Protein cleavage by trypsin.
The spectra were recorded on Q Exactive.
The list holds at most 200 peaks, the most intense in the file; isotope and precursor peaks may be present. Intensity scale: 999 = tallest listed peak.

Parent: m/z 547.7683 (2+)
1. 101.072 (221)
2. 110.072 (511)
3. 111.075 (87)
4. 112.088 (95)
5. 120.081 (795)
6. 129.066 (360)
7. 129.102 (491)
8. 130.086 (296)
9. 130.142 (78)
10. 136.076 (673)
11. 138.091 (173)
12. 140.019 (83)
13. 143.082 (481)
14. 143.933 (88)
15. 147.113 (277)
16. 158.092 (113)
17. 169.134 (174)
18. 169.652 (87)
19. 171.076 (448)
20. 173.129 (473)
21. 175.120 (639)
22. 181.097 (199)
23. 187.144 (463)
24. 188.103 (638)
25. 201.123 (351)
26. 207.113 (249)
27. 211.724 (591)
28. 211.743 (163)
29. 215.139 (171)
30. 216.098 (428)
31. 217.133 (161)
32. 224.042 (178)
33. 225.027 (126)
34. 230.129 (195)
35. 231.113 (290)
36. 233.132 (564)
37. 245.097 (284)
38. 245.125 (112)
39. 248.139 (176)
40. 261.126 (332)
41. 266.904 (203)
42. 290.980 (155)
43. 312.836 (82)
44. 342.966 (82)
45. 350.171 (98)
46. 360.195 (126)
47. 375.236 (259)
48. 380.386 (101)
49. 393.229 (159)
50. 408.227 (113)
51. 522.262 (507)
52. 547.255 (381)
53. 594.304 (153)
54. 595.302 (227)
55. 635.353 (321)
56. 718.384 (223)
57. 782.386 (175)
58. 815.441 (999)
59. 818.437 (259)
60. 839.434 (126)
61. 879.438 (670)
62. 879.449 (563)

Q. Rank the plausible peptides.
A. NTPM[Oxidation]LEAFR, 0.99

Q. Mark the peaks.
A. 175.120 y1; 393.229 y3; 522.262 y4; 635.353 y5; 782.386 y6; 879.438 y7; 216.098 b2; 158.092 y1-NH3; 718.384 y6-CH4SO; 815.441 y7-CH4SO; 188.103 a2; 112.088 imm. R-NH3; 120.081 imm. F

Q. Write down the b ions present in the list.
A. b2.